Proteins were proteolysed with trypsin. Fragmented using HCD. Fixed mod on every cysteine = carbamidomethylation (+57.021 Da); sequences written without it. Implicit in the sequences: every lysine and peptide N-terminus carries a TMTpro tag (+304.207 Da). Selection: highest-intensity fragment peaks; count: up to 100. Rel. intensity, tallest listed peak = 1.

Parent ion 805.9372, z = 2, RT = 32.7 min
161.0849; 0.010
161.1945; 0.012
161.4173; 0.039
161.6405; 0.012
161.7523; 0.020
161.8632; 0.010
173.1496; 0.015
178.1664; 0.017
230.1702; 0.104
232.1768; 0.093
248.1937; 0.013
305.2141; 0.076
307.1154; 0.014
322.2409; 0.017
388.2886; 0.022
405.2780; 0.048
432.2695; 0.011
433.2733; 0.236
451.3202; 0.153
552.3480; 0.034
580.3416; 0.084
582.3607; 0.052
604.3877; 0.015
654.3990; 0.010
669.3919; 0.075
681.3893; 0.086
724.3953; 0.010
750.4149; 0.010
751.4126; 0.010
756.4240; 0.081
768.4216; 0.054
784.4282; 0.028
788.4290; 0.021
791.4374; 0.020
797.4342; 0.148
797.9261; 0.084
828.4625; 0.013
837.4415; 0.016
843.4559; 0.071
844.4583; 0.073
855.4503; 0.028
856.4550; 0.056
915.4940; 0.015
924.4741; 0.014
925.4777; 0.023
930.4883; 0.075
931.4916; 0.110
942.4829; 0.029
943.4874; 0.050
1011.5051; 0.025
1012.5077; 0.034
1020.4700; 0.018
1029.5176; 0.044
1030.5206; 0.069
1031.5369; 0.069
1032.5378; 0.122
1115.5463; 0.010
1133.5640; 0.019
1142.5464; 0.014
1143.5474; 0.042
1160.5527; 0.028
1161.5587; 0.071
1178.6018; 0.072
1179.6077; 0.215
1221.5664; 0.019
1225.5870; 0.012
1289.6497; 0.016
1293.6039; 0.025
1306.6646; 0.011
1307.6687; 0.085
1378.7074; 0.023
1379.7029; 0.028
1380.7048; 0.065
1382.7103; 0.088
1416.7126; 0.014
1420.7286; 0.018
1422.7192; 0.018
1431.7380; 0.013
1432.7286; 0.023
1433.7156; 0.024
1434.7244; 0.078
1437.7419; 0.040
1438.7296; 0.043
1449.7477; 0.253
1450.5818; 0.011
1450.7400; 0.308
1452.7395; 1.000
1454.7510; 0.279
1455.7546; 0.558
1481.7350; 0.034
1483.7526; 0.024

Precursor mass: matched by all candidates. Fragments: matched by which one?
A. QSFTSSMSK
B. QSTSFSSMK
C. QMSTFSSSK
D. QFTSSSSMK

D: QFTSSSSMK. b and y ions that find a matching peak: 10 for A, 10 for B, 4 for C and 16 for D.

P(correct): 99%
Explained peaks:
- b1, 433.2733
- y1, 451.3202
- b3, 681.3893
- b2, 580.3416
- y4, 756.4240
- intact tag, 305.2141
- y3, 669.3919
- y6, 930.4883
- y5 13C, 844.4583
- y8, 1178.6018
- y5, 843.4559
- y7, 1031.5369
- b4, 768.4216
- y2, 582.3607
- a1, 405.2780
- b7, 1029.5176
- a2, 552.3480
- b6, 942.4829
- b8, 1160.5527
- b5, 855.4503
- b7-H2O, 1011.5051
- b5-H2O, 837.4415
- b6-H2O, 924.4741
- b8-H2O, 1142.5464
- b4-H2O, 750.4149